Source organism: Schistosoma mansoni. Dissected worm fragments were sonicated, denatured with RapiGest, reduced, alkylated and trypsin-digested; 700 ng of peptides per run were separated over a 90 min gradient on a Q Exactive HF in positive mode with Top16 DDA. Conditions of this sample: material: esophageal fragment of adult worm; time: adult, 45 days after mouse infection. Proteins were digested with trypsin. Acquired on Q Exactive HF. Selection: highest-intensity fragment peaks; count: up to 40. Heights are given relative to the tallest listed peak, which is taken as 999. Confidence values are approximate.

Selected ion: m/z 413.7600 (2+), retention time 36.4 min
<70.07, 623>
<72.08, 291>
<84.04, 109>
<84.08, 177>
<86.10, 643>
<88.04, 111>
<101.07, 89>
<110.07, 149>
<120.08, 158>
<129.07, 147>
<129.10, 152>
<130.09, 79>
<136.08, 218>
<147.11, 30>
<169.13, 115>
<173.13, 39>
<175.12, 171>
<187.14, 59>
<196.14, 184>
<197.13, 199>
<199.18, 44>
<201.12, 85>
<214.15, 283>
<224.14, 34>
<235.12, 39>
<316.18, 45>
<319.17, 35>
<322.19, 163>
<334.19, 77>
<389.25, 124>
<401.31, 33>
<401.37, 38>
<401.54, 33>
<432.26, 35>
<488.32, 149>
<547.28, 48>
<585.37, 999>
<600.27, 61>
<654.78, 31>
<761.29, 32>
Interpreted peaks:
70.07: imm(P)
72.08: imm(V)
84.04: imm(Q-NH3)
86.10: imm(L/I)
101.07: a1
169.13: int(PV-CO)
173.13: int(VT-CO)
175.12: y1
197.13: int(PV)
201.12: int(VT)
214.15: a2
224.14: b2-H2O
389.25: y3
488.32: y4
585.37: y5
Top hit: QIPVTIR [very likely, 95%]
Mods: none | Calculated mass: 825.5072 Da | Precursor error: -2.2 ppm | Bond coverage: 4 of 6 | Protein match: Putative shoc2 (A0A3Q0KLI8) | Protein positions: 444-450 | Species: Schistosoma mansoni
Probably mixed in: HPVPVYDISGR, 3+, precursor 413.89. Ions: b2 235.12, y3 319.17, b3 334.19, y4 432.26, y5 547.28